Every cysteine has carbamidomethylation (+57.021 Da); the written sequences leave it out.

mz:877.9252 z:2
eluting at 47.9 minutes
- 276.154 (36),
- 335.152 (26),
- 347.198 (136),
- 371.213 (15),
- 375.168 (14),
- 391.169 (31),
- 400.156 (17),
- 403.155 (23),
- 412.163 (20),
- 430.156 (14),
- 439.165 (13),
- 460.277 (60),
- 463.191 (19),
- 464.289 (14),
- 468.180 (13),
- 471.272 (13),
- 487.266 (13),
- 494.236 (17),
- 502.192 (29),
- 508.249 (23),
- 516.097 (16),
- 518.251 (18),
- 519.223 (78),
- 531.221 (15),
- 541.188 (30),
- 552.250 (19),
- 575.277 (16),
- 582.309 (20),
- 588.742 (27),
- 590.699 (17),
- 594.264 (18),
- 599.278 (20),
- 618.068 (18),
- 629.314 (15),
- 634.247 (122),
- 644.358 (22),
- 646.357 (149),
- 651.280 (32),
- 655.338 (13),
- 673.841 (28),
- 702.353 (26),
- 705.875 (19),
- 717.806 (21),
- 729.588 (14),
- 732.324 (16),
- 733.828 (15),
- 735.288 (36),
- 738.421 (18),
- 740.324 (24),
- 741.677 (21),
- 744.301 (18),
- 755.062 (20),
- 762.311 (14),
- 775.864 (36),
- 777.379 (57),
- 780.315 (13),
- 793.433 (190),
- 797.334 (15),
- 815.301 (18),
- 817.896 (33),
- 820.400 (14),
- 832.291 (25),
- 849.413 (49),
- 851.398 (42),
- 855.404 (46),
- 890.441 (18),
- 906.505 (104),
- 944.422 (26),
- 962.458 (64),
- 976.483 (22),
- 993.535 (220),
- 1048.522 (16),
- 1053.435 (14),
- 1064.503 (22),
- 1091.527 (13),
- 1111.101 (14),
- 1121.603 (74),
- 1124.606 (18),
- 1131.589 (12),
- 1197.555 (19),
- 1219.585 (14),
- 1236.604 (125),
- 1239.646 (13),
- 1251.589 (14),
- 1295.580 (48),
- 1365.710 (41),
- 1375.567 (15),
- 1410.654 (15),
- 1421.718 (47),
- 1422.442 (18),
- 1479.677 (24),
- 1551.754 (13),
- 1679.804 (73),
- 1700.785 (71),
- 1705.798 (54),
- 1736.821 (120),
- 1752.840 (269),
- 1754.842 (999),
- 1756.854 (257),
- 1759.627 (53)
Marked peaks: 276.15 y2 | 347.20 y3 | 460.28 y4 | 646.36 y5 | 793.43 y6 | 906.51 y7 | 993.54 y8 | 1121.60 y9 | 1236.60 y10 | 1421.72 y12 | 775.86 y13^2 | 849.41 y14^2 | 391.17 b4 | 519.22 b5 | 634.25 b6 | 762.31 b7 | 1295.58 b11 | 1479.68 b13 | 1219.59 y10-NH3 | 673.84 y11-H2O^2 | 702.35 y12-H2O^2 | 1679.80 y14-H2O | 502.19 b5-NH3 | 744.30 b7-H2O | 944.42 b9-H2O | 1754.84 precursor | 430.16 int. EGQD
Leading candidate: GFEGQDQSIFWLAEK - 99%
Mods: none | Calculated monoisotopic mass: 1753.8312 Da | Precursor mass error: +2.7 ppm | Bond coverage: 13 of 14 | Protein match: GTPase Der (der, A5FIR0) | Protein positions: 272-286 | Residues whose order the peaks leave open: E14-K15

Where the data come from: Sample species: Flavobacterium johnsoniae. Outer membrane fractions of Flavobacterium johnsoniae wild type and lolA1 or lolB1 deletion strains grown in rich CYE medium were compared by label-free proteomics. The aim was to see which outer membrane proteins and lipoproteins, especially gliding and Type IX secretion components, depend on LolA1 and LolB1. Digested with trypsin. Mass spectrometer used: timsTOF Pro.